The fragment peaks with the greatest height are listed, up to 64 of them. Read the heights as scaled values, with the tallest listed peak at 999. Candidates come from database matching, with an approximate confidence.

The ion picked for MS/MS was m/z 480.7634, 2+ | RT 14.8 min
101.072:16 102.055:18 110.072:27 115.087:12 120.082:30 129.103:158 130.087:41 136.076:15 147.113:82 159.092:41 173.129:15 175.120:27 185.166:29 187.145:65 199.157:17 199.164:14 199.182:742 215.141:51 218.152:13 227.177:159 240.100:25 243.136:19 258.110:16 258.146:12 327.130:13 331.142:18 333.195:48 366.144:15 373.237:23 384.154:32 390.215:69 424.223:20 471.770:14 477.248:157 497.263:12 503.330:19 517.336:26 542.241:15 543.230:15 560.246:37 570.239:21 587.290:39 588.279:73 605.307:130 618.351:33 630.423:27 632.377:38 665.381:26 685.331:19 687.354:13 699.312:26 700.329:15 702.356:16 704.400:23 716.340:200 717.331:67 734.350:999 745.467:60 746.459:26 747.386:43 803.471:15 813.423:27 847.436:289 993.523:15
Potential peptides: {"LIEQSGWK": "very strong"}
Mods: none
Elemental formula: C44H69N11O13
Calculated monoisotopic mass: 959.5076 Da
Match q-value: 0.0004
Organism: Acididesulfobacillus acetoxydans
Order not fixed by the main ion series: none
Identified fragments: immonium Q at 101.072, immonium E at 102.055, y1-H2O at 129.103, y1-NH3 at 130.087, y1 at 147.113, immonium W at 159.092, a2 at 199.182, int IE-CO at 215.141, b2 at 227.177, int EQ-H2O at 240.100, int IE at 243.136, int EQ at 258.110, int SGW at 331.142, y2 at 333.195, y3 at 390.215, y7²⁺ at 424.223, y4 at 477.248, y5-NH3 at 588.279, y5 at 605.307, y6-H2O at 716.340, y6 at 734.350, y7 at 847.436
Likely also present: IDRENGKISLGLK (3+), giving y5 at 517.336, y6 at 630.423, b6 at 685.331, b7 at 813.423

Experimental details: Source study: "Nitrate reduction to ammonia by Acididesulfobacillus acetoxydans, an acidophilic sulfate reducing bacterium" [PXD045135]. Taxonomy: Acididesulfobacillus acetoxydans. Conditions of this sample: strain: DSM 29876; material: cells; medium: anoxic basal medium with glycerol and yeast extract; time: mid-exponential phase; treatment: nitrate as electron acceptor (20 mM nitrate). The protease here was trypsin. The instrument was Orbitrap Exploris 480, and the fragmentation method was HCD.